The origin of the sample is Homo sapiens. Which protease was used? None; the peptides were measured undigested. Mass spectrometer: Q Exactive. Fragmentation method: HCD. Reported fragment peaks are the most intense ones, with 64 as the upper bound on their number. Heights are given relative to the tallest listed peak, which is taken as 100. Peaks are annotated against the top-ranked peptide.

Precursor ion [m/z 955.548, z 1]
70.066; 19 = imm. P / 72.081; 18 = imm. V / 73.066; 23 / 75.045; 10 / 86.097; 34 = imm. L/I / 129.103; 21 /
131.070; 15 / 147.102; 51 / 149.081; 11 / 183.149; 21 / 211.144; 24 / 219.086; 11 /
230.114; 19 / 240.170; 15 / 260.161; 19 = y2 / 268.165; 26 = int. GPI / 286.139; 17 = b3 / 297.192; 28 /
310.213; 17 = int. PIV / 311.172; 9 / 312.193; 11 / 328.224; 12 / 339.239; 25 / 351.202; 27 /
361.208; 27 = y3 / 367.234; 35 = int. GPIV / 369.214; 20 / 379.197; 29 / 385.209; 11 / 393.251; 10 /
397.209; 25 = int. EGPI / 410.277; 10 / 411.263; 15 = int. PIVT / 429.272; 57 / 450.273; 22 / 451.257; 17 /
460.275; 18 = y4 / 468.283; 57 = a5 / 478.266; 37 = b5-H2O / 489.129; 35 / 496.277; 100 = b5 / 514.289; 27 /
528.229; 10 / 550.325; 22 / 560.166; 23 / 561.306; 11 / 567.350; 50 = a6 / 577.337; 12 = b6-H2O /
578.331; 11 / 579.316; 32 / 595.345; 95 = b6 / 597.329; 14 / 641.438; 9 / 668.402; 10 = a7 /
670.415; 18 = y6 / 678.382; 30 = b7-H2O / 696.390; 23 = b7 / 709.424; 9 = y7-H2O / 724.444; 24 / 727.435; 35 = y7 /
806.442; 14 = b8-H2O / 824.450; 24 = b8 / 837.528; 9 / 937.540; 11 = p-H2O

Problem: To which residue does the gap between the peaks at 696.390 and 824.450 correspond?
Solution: The distance between the peaks is 128.060, which fits the residue mass of glutamine (Q), 128.059.

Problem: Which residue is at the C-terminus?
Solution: L/I, leucine or isoleucine.

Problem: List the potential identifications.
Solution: VEGPIVTQI (prob. 99%)

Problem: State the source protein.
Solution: Eukaryotic translation initiation factor 5B (EIF5B, O60841), residues 893 to 901.

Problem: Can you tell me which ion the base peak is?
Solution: The peak at m/z 496.277 comes from b5, that is, the first 5 residues (VEGPI), charge 1+.

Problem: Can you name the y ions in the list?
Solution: y2, y3, y4, y6 and y7.

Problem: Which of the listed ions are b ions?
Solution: b3, b5, b6, b7 and b8.